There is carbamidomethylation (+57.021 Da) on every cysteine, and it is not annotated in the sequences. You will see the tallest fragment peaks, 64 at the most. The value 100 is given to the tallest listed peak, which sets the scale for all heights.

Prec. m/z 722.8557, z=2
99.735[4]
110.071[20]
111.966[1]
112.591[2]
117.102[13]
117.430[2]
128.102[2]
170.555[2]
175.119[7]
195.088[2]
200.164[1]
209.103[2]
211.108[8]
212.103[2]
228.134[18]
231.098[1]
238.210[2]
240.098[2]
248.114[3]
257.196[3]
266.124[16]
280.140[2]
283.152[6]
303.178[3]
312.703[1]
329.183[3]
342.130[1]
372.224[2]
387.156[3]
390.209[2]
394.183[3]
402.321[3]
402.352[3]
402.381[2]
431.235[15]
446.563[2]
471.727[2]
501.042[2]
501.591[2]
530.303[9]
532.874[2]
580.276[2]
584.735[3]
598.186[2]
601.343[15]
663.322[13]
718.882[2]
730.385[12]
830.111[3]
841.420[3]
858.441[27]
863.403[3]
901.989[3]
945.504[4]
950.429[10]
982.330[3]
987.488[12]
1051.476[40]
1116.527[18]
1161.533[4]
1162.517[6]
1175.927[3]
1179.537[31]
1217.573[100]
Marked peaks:
y1 +R 175.119
y2 +Q 303.178
y3 +Q 431.235
y4 +V 530.303
y5 +A 601.343
y6 +E 730.385
y7 +Q 858.441
y8 +E 987.488
y9 +E 1116.527
y10 +T 1217.573
b2 +VQ 228.134
b3 +T 329.183
y7-NH3 841.420
b2-NH3 211.108
internal TE 231.098
Likeliest peptide: VQTEEQEAVQQR
Confidence: 0.99
Runners-up: -
Mods: none
Elemental formula: C58H97N19O24
Calculated mass: 1443.6954 Da
Precursor mass error: +1.0 ppm
Cleavages seen: 10 of 11
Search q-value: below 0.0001
Order taken from the database: V1-Q2

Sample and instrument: Origin (species): Schistosoma mansoni. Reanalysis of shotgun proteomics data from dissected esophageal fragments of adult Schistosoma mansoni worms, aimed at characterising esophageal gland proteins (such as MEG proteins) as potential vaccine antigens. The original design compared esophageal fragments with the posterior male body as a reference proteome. Conditions of this sample: material: esophageal fragment of adult worm; time: adult, 45 days after mouse infection. Protease for the digest: trypsin. Data were collected on Q Exactive HF.